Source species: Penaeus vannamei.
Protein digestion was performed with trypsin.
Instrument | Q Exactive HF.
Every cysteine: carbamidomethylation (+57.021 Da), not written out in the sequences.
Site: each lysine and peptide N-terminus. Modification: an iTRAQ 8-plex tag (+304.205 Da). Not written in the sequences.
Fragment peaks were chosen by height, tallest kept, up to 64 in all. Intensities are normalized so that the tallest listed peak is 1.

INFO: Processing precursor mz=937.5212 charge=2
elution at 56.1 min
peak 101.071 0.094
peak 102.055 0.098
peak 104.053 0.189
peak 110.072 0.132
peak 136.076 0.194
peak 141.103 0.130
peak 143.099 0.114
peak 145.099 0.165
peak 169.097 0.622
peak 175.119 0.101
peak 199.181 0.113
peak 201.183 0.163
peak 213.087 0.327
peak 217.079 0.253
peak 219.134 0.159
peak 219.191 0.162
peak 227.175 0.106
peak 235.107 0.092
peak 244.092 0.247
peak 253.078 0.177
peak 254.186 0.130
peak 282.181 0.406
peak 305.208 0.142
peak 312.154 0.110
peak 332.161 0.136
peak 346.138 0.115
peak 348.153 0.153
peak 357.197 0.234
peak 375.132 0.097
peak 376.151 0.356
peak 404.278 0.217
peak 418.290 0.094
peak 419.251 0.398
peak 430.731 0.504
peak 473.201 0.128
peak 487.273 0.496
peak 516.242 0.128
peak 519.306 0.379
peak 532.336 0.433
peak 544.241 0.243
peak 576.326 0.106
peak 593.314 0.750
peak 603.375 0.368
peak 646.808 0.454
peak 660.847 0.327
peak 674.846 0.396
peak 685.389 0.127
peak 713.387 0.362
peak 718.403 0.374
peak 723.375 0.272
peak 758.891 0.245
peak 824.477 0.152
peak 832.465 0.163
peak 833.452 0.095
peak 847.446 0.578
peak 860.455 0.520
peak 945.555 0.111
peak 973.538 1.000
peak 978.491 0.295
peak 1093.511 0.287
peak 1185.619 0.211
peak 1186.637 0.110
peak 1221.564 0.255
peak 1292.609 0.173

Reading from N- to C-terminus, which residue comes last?
Leucine or isoleucine, L/I.

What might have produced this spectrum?
VDGHFLPDYPAILL
Est. probability: 0.99

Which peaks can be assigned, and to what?
110.07 H immonium
136.08 Y immonium
227.18 y(2)-18
282.18 int PAI
332.16 int YPA
376.15 int PDY
404.28 b(1)
473.20 int PDYP
519.31 b(2)
544.24 int PDYPA
576.33 b(3)
593.31 b(8)^2
674.85 b(9)^2
685.39 a(4)
713.39 b(4)
723.38 b(10)^2
758.89 b(11)^2
832.47 a(5)
860.46 b(5)
973.54 b(6)
1185.62 b(8)

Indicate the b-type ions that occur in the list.
b1, b2, b3, b4, b5, b6, b8, b9, b10 and b11.

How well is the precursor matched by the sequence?
m/z (calc) = 937.5219; error = -0.7 ppm.

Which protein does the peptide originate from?
JHE-like carboxylesterase 1 isoform X1 (A0A9E8AFV9), residues 316 to 329; it is shared, with other genes numbering 1.